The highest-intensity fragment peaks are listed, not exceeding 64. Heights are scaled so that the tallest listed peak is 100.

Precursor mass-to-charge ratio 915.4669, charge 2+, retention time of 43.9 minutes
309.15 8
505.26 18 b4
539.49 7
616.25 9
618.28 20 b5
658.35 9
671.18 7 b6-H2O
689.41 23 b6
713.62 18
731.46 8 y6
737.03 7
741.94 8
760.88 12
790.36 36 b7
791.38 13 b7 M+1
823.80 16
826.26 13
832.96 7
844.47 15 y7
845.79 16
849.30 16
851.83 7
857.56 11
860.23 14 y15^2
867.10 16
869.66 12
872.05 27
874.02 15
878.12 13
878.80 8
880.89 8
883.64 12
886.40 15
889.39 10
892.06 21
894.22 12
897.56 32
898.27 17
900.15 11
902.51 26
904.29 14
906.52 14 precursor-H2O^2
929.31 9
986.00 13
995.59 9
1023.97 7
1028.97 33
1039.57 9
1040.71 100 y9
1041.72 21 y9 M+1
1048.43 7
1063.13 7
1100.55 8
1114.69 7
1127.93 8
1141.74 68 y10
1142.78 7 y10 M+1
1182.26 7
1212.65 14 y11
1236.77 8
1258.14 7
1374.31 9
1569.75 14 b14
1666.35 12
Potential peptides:
  [Gln->pyro-Glu]-QDYDLATPVIEDLLNK	0.99
Formula: C82H128N18O29; Calculated mass: 1828.9095 Da; Mass error: +5.3 ppm; Share of listed intensity explained: 40%; From protein: Lipoprotein LprO (lprO, A0A2I7W2R2)

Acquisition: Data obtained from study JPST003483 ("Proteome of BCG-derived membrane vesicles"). The sample is from Mycobacterium tuberculosis variant bovis BCG. Recorded for this sample: strain: BCG; material: membrane vesicles; extract: SDS-PAGE in-gel tryptic digest. Digestion enzyme: trypsin. The data come from LTQ Orbitrap Velos Pro. Expect fragment mass errors of up to 0.5 m/z.